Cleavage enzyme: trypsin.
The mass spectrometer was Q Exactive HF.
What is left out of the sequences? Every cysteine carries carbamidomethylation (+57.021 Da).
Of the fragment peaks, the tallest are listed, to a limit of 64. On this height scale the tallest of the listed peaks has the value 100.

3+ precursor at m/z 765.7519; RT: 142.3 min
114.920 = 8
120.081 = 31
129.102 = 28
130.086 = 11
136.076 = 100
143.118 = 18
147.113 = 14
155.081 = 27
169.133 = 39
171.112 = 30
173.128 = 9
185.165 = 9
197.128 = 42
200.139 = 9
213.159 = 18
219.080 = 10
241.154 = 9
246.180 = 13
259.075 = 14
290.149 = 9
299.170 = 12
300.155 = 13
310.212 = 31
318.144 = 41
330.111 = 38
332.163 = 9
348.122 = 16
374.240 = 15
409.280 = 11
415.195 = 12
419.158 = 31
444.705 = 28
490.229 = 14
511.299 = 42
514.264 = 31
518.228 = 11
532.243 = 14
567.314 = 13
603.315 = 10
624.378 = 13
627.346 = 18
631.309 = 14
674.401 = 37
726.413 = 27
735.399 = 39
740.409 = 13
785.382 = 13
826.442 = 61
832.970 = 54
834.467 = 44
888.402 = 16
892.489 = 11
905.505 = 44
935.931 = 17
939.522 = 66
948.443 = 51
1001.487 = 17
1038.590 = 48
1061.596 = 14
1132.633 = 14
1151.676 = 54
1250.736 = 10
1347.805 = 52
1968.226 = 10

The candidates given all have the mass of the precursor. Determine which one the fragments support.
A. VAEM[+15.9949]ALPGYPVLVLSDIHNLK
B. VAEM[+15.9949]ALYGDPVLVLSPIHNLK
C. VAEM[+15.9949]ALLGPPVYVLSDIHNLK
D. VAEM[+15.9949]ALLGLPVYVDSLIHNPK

Result: A, VAEM[+15.9949]ALPGYPVLVLSDIHNLK.

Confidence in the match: 99%
Identified fragments: 129.102 -> y1-H2O, 130.086 -> y1-NH3, 136.076 -> Imm-Y, 143.118 -> a2, 147.113 -> y1, 155.081 -> int. PG, 169.133 -> int. PV-CO, 171.112 -> b2, 185.165 -> int. VL-CO, 197.128 -> int. PV, 213.159 -> int. VL, 219.080 -> int. M[+15.9949]A, 300.155 -> b3, 310.212 -> int. PVL, 318.144 -> int. PGY, 330.111 -> int. AEM[+15.9949]-H2O, 332.163 -> int. M[+15.9949]AL, 348.122 -> int. AEM[+15.9949], 374.240 -> y3, 409.280 -> int. PVLV, 415.195 -> int. PGYP, 419.158 -> int. AEM[+15.9949]A, 490.229 -> a5, 511.299 -> y4, 514.264 -> int. PGYPV, 518.228 -> b5, 567.314 -> b6-CH4SO, 603.315 -> a6, 624.378 -> y5, 627.346 -> int. PGYPVL, 631.309 -> b6, 674.401 -> y12^2, 785.382 -> b8, 826.442 -> y7, 832.970 -> y15^2, 939.522 -> y8, 948.443 -> b9, 1038.590 -> y9, 1151.676 -> y10, 1250.736 -> y11, 1347.805 -> y12